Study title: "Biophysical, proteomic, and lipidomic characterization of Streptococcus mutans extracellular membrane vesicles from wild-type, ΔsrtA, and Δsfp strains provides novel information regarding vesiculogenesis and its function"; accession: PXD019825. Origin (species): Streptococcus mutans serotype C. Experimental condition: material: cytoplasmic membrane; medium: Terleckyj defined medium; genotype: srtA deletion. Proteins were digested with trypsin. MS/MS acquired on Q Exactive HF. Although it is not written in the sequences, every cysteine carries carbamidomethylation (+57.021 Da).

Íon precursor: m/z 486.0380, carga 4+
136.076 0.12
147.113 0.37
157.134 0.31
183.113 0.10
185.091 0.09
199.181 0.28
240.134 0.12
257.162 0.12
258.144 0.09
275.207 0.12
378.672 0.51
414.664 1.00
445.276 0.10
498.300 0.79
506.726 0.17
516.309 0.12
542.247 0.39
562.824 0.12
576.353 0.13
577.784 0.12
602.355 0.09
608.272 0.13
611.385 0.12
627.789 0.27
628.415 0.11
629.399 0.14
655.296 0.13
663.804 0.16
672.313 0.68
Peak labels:
147.113  y1
275.207  y2
498.300  b4
562.824  b10^2+
576.353  y5
611.385  b5
Peptide call: RLLDIKPSSNLQGMIKK, fairly confident, 90%
Mods: none | Molecular formula: C85H153N25O24S | Calculated mass: 1940.1241 Da | Matched intensity: 24% | Cleavages seen: 6 of 16 | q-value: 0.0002 | Order not shown by the fragments: R1-D4, K6-N10, L11-Q12, G13-I15